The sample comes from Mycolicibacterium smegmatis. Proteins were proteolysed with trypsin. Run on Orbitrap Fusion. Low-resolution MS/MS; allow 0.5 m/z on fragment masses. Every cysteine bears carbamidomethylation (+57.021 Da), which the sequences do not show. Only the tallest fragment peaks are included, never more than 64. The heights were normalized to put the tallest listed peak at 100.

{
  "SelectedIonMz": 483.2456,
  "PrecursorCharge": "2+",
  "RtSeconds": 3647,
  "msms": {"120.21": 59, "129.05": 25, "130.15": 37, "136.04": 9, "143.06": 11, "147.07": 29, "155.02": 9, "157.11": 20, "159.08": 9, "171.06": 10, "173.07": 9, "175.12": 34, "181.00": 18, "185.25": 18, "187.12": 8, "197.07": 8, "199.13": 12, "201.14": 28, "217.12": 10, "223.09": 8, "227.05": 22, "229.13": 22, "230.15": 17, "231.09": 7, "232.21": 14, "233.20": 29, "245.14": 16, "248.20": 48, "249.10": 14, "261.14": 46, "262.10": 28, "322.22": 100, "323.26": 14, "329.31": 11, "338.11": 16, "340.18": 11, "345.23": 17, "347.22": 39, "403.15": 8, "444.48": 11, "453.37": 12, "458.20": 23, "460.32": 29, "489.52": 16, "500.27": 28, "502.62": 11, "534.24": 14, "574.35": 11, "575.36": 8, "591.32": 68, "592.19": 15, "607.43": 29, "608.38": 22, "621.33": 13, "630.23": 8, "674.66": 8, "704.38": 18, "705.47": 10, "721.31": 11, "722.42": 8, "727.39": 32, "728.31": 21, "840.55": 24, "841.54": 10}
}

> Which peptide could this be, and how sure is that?
GGFLGPDFR [0.99]

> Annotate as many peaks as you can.
F immonium (120.21), y_1-H2O (157.11), y_1 (175.12), y_2 (322.22), y_4 (534.24), y_5 (591.32), y_5 13C (592.19), y_6 (704.38), y_6 13C (705.47)

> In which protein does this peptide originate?
NADH ubiquinone oxidoreductase 20 kDa subunit (MSMEI_2206, I7G634), residues 140 to 148.

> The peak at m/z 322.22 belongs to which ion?
The m/z 322.22 peak is y_2, meaning the last 2 residues (FR), charge 1+.

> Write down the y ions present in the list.
y1, y2, y4, y5 and y6.

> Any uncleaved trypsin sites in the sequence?
No missed sites.